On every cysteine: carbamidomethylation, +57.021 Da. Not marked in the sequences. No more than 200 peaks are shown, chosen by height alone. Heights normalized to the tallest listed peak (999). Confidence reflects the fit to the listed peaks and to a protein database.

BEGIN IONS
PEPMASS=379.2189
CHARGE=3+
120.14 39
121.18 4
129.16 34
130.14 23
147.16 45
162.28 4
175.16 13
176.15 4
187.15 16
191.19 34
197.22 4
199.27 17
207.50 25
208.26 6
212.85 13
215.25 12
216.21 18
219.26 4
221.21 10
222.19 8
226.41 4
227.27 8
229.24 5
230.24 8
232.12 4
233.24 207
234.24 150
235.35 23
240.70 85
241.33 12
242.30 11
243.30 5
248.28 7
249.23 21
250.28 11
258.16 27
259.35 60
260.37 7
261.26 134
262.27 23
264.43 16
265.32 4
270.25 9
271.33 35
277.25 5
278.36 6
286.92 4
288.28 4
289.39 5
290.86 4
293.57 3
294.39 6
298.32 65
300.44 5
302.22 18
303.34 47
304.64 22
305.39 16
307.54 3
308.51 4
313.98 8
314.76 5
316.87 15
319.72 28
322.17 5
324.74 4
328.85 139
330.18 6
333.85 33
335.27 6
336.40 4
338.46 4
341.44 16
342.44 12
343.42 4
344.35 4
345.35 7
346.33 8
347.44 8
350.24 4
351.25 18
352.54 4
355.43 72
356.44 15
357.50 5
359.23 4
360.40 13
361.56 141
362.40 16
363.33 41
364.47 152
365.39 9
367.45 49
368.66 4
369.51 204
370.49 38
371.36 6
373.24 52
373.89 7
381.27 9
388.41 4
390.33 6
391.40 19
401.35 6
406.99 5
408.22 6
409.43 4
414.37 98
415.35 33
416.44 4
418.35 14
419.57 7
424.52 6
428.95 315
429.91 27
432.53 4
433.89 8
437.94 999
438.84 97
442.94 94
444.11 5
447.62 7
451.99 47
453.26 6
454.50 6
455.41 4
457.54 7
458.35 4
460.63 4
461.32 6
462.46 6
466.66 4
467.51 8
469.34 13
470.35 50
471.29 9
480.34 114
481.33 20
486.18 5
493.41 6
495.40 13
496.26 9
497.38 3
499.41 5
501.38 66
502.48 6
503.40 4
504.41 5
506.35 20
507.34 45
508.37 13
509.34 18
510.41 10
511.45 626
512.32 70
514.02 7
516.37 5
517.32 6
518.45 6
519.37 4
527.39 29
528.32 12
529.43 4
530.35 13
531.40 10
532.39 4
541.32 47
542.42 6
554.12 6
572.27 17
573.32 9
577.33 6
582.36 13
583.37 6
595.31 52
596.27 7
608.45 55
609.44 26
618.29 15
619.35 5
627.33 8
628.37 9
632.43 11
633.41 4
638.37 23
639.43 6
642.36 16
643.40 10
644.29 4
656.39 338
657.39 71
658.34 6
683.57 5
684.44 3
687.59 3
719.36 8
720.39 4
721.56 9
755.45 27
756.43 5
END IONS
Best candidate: KLIDADVFSK
Match confidence: 90%
Next best: none in contention
Molecular formula: C52H86N12O16; Bonds covered: 7 of 9; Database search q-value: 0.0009
Explained peaks:
- b6, 656.39
- b7-H2O^2, 369.51
- b6^2, 328.85
- y4, 480.34
- b8-H2O^2, 442.94
- y4^2, 240.70
- b3, 355.43
- b6 iso1, 657.39
- y5^2, 298.32
- y5, 595.31
- b4, 470.35
- b8^2, 451.99
- b5, 541.32
- y1, 147.16
- Imm-F, 120.14
- b5^2, 271.33
- y1-H2O, 129.16
- y6^2, 333.85
- b7, 755.45
- b6-H2O, 638.37
- y4 iso1, 481.33
- b3 iso1, 356.44
- b4 iso1, 471.29
- y5 iso1, 596.27
- b6-H2O iso1, 639.43
- b5 iso1, 542.42
- b7 iso1, 756.43

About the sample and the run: The material is from Magallana gigas. Protein digestion was performed with trypsin. MS2 resolution: low (0.5 m/z tolerance).